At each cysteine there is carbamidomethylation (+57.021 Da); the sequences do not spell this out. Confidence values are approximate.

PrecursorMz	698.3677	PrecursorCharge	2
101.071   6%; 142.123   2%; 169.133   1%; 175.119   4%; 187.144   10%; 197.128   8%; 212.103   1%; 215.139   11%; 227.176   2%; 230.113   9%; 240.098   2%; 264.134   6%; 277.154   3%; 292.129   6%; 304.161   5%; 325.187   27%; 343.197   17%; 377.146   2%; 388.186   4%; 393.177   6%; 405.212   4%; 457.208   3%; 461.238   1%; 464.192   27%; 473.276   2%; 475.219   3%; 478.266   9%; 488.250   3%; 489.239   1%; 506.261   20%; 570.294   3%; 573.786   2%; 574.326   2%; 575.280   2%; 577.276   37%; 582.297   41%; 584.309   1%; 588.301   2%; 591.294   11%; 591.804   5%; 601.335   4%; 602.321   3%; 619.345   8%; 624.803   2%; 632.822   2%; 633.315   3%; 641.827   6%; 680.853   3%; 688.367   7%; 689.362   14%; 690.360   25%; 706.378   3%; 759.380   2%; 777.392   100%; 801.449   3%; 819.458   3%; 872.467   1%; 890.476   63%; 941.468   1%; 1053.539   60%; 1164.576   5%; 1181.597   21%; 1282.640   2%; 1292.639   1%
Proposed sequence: LTQYLSLLCER (very strong)
Theoretical neutral mass: 1394.7228 Da; Precursor error: -1.4 ppm; Intensity explained: 91%; Cleavages seen: 10 of 10; Order not shown by the fragments: none
Ion assignments: y6+ 777.39, y7+ 890.48, y8+ 1053.54, y9-H2O++ 582.30, y4+ 577.28, b3-H2O+ 325.19, y3+ 464.19, y5+ 690.36, y9+ 1181.60, b4+ 506.26, b3+ 343.20, precursor-H2O++ 689.36, b2+ 215.14, a2+ 187.14, TQ internal 230.11, a4+ 478.27, b2-H2O+ 197.13, b5+ 619.35, b6-H2O+ 688.37, QY internal 292.13, imm(Q) 101.07, y10++ 641.83, QY-CO internal 264.13, TQY internal 393.18, y9-NH3+ 1164.58, y2+ 304.16, b5-H2O+ 601.34, QYL internal 405.21, y1+ 175.12, b7-H2O+ 801.45, b4-H2O+ 488.25, YL internal 277.15, b6+ 706.38, b5-NH3+ 602.32, b7+ 819.46, y10-NH3++ 633.32, y10+ 1282.64, y6-H2O+ 759.38, y10-H2O++ 632.82, LL internal 227.18, b4-NH3+ 489.24, y7-H2O+ 872.47, TQ-H2O internal 212.10

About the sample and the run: The sample: run type: standard. The experiment used HCD for fragmentation. No biological sample was used; the peptides were synthesised.